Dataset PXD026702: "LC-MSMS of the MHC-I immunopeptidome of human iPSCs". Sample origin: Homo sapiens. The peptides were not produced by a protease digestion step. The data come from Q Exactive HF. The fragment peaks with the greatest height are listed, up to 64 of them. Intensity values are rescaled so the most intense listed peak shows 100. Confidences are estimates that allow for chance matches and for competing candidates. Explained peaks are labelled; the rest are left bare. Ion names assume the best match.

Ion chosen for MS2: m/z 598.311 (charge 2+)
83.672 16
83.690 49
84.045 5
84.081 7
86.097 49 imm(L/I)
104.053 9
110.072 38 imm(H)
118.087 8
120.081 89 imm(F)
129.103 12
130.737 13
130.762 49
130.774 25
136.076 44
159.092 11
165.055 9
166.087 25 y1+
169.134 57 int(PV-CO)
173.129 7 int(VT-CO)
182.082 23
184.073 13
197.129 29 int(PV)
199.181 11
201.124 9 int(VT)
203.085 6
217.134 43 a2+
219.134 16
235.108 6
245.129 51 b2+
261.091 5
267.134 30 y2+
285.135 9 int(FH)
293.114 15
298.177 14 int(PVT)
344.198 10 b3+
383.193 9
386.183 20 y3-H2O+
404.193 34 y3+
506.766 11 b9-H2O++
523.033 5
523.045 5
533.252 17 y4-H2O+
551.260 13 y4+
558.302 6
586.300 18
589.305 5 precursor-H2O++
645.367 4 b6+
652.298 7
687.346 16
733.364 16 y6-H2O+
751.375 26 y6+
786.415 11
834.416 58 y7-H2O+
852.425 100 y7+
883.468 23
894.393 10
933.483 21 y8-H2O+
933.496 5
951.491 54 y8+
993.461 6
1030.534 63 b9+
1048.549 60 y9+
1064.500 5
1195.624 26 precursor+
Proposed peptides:
1. FPVTSIFHTF 0.99
Modifications: none; Chemical formula: C60H82N12O14; Explained intensity: 68%; Bonds covered: 8 of 9; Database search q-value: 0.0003; Residues the ladder does not order: S5-I6